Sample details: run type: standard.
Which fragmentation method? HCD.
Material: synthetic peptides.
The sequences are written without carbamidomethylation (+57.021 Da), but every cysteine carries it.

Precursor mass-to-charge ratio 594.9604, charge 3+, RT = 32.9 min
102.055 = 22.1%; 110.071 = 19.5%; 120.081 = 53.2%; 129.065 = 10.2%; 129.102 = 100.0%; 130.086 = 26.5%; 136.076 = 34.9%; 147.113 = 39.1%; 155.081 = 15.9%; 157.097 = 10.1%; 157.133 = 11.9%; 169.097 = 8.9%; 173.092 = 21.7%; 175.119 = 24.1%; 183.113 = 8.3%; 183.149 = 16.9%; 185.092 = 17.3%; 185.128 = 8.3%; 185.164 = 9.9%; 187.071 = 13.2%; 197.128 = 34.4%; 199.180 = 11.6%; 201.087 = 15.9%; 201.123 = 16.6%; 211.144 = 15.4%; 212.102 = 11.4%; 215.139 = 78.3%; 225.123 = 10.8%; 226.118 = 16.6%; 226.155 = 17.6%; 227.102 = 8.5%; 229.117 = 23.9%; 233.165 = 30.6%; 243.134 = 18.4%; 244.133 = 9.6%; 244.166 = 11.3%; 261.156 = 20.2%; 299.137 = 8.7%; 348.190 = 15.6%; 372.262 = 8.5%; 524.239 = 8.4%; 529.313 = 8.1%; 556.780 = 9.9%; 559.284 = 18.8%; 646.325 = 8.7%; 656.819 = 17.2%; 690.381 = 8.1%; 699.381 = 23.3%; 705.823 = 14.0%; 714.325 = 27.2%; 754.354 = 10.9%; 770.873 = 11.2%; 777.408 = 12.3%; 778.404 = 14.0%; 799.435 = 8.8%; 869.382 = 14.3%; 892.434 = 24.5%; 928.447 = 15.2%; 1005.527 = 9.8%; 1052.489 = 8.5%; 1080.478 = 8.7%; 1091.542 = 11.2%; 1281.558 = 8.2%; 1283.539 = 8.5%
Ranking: {"ELIDAEYRFSPNSNK": 0.99}
Molecular formula: C78H119N21O27; Theoretical neutral mass: 1781.8584 Da; Precursor error: +0.5 ppm; Bonds covered: 9 of 14; Measured neutral mass: 1781.859 Da; Order not shown by the fragments: E1-L2, A5-E6, Y7-F9, P11-N12
Ion assignments:
- a1, 102.055
- immonium F, 120.081
- y1-H2O, 129.102
- y1-NH3, 130.086
- immonium Y, 136.076
- y1, 147.113
- a2, 215.139
- b2-H2O, 225.123
- b2, 243.134
- y2-NH3, 244.133
- y2, 261.156
- SPN internal, 299.137
- y3, 348.190
- y9(2+), 556.780
- y5, 559.284
- y6, 646.325
- y11(2+), 656.819
- y12-NH3(2+), 705.823
- y12(2+), 714.325
- y13(2+), 770.873